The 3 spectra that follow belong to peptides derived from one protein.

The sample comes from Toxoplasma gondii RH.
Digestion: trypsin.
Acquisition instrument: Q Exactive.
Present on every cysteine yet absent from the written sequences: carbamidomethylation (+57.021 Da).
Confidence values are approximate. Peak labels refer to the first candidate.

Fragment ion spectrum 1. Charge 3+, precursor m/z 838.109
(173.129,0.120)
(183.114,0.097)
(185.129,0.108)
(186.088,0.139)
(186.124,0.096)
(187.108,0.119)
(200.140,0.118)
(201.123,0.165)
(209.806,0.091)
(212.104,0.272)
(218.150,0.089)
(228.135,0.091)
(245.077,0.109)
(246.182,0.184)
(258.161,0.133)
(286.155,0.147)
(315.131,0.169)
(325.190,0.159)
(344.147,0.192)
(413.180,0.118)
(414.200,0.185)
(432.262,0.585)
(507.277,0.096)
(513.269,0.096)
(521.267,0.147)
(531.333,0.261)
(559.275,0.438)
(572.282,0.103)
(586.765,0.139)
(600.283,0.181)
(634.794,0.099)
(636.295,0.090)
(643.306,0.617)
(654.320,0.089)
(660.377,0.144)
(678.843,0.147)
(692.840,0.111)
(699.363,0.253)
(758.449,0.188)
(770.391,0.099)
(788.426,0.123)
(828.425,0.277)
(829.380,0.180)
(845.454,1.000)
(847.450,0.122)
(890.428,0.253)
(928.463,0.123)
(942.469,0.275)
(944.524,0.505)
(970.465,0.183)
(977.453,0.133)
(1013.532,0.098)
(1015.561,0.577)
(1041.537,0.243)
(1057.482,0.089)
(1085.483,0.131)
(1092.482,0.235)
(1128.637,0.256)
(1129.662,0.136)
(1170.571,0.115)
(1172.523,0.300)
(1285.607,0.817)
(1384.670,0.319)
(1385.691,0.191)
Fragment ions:
173.129	a2
183.114	b2-H2O
185.129	internal-LA
186.088	internal-GQ
201.123	b2
228.135	internal-AVG
245.077	internal-ED
246.182	y2
258.161	internal-VW-CO
286.155	internal-VW
315.131	internal-GQE
344.147	internal-VED
414.200	internal-VGQE
432.262	y3
521.267	b9++
531.333	y4
634.794	b11-NH3++
643.306	b11++
660.377	y5
692.840	b12++
788.426	y6
828.425	b7
845.454	y7
942.469	b8
944.524	y8
1015.561	y9
1041.537	b9
1128.637	y10
1170.571	b10
1285.607	b11
1384.670	b12
Best hit: ISDQRVENVEDVLAVGQEVWVK
P(correct): 0.99

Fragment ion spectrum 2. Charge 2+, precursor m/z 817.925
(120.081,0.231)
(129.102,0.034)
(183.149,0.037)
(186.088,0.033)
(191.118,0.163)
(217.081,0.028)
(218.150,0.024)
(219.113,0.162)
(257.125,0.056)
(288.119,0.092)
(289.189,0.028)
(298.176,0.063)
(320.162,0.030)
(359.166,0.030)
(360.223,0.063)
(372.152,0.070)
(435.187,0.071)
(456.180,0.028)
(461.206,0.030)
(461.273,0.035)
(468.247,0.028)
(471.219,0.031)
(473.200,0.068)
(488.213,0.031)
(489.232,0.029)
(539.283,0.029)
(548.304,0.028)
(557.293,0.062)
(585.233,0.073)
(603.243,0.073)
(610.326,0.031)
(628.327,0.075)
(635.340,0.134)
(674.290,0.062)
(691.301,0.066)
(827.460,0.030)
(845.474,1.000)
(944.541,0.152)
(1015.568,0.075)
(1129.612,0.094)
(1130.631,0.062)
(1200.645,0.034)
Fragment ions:
120.081	F immonium
129.102	y1-H2O
186.088	internal-AN
191.118	a2
217.081	internal-TD
218.150	y2
219.113	b2
257.125	internal-ANA
288.119	internal-ATD
289.189	y3
298.176	internal-PIS
320.162	b3
360.223	y4
372.152	internal-DANA
435.187	b4
461.273	y5
488.213	b5-H2O
548.304	y6
557.293	internal-PISSTA
603.243	b6-NH3
635.340	y7
674.290	b7-NH3
691.301	b7
827.460	y9-H2O
845.474	y9
944.541	y10
1015.568	y11
1129.612	y12
1200.645	y13
Best hit: FATDANAVPISSTAAAK
P(correct): 0.99

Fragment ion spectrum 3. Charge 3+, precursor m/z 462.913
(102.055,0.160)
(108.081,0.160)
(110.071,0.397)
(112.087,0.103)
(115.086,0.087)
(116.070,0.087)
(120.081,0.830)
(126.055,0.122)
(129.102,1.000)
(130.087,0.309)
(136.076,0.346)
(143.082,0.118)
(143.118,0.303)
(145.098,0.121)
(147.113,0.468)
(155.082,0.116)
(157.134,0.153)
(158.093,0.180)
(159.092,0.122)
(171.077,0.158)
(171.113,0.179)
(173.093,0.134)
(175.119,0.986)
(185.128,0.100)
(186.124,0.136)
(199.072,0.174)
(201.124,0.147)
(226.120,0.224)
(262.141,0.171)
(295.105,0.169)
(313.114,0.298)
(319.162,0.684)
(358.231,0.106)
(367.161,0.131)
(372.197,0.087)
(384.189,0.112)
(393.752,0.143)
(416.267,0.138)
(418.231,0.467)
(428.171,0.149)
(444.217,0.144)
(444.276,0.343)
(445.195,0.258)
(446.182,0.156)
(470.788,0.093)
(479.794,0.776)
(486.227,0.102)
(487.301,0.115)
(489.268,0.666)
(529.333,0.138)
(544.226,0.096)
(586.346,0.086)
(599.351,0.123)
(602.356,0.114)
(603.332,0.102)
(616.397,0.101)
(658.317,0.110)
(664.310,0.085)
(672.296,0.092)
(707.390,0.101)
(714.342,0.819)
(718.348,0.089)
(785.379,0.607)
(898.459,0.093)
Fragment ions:
112.087	R-NH3 immonium
129.102	y1-H2O
130.087	y1-NH3
147.113	y1
201.124	a2
262.141	y2
319.162	y3
384.189	b7-H2O++
418.231	y4
489.268	y5
602.356	y6
714.342	b6
785.379	b7
898.459	b8
Best hit: LDRVDDALAVGDK
P(correct): 0.99

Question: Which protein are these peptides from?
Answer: S1 RNA-binding domain containing protein (BN1205_009410, B9PVI9).

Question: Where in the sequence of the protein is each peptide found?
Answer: ISDQRVENVEDVLAVGQEVWVK (65-86), LDRVDDALAVGDK (170-182), FATDANAVPISSTAAAK (284-300).

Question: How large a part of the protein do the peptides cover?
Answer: 14% of the protein: 52 of 378 residues.